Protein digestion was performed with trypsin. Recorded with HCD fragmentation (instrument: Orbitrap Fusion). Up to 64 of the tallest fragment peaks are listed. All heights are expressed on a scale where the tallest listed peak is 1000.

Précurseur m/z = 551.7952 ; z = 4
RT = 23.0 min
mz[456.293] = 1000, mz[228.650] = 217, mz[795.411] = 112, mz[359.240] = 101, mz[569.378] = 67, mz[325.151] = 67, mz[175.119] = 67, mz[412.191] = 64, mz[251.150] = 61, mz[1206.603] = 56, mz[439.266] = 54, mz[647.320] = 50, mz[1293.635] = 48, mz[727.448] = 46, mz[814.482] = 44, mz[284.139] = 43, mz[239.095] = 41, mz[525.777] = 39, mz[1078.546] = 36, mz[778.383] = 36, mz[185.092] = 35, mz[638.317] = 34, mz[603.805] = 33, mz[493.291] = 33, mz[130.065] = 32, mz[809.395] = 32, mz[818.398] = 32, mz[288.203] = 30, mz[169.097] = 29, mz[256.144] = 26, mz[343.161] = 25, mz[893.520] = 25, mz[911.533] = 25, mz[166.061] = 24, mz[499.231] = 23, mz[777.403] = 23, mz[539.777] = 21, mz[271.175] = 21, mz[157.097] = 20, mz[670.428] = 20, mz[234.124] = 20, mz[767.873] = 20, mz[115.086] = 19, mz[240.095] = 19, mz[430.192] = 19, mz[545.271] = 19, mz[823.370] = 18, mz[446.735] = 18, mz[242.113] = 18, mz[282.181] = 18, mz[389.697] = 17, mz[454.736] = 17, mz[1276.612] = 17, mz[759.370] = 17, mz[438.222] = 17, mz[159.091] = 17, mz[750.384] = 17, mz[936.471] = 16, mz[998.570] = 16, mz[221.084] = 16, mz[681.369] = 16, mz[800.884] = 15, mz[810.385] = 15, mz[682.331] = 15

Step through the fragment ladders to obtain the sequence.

Precursor neutral mass is 2203.152 Da (m/z 551.7952, charge state 4+).

From the C-terminus, the y series, with water plus one proton (19.018) as its origin:
y1 175.119: +156.101 = R
y2 288.203: +113.084 = L/I
y3 359.240: +71.037 = A
y4 456.293: +97.053 = P
y5 569.378: +113.085 = L/I
y6 670.428: +101.050 = T
y7 727.448: +57.020 = G
y8 814.482: +87.034 = S
y9 911.533: +97.051 = P
y10 998.570: +87.037 = S
Delta mass, final y ion to intact peptide (MH+): 1205.59 = a gap, left open

Take a proton (1.007) as the start and read the b series from the N-terminus:
b2 251.150: +250.143 = a gap that could be H + L/I
b(n) 493.291: +242.141 = a gap that could be E + L/I, or K + N
b(n) 681.369: +188.078 = a gap that could be G + M, or S + T
b(n) 795.411: +114.042 = N
b(n) 1078.546: +283.135 = a gap that could be P + W
b(n) 1206.603: +128.057 = Q
b(n) 1293.635: +87.032 = S

Combined: <250.143><242.141><188.078>N<283.135>QSPSGTLPALR. These steps give only the mass of each gap. Mass does not tell L from I, so L stands for either.

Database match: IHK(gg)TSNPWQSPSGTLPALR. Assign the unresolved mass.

IH weighs 250.143, for the gap of 250.143.
K(gg) weighs 242.138, for the gap of 242.141.
TS weighs 188.080, for the gap of 188.078.
PW weighs 283.132, for the gap of 283.135.
The whole peptide comes to 2203.150 Da, against 2203.152 measured.

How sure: 99%
Peak assignments:
internal SP-CO	157.097
Imm-W	159.091
internal PA	169.097
y1	175.119
internal SP	185.092
y4++	228.650
internal PSG	242.113
b2	251.150
internal PW-CO	256.144
y2-NH3	271.175
internal LPA	282.181
internal PW	284.139
y2	288.203
internal PSGT	343.161
y3	359.240
b6-NH3++	389.697
b7-NH3++	438.222
y4-NH3	439.266
b7++	446.735
y4	456.293
b3	493.291
internal PWQS	499.231
b8++	539.777
internal K(gg)TSN	545.271
y5	569.378
b9++	603.805
b10-H2O++	638.317
b10++	647.320
y6	670.428
b5	681.369
y7	727.448
b13++	767.873
b6-H2O	777.403
b6-NH3	778.383
b6	795.411
b14-H2O++	809.395
y8	814.482
b14++	818.398
y9-H2O	893.520
y9	911.533
y10	998.570
b8	1078.546
b9	1206.603
b10-NH3	1276.612
b10	1293.635